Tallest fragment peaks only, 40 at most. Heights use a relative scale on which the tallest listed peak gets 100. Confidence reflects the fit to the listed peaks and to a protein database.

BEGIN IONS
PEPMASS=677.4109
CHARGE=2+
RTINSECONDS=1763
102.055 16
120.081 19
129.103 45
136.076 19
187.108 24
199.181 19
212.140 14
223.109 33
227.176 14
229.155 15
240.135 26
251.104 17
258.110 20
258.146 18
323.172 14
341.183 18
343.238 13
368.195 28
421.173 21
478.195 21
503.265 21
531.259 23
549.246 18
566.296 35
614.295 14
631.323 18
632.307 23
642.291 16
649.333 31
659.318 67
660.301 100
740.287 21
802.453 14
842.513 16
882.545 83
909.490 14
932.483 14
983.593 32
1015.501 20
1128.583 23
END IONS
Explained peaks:
  882.545 y8
  983.593 y9 +T
  258.146 b3 +ISG
  129.103 y1-H2O
  240.135 b3-H2O
Best candidate: ISGLTPVQANILK
Probability: 0.90
Lower-ranked matches: none close
PTMs: none
Molecular formula: C61H108N16O18
Calculated mass: 1352.8028 Da
Mass error: +3.3 ppm
Matched intensity: 20%
Bonds covered: 3 of 12
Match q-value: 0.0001
Precursor neutral mass: 1352.807 Da
Stretches of unproven order: I1-G3, P6-K13

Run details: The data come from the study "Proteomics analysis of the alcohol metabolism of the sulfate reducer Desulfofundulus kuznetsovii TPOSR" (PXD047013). The sample was obtained from Desulfofundulus sp. TPOSR. Conditions of this sample: strain: TPOSR (DSM 110707); genome: GCF_011393055.1; material: cells; treatment: lactate (20 mM) as electron donor; time: mid-exponential phase. Proteins were digested with trypsin. Instrument and fragmentation method: Orbitrap Exploris 480, HCD.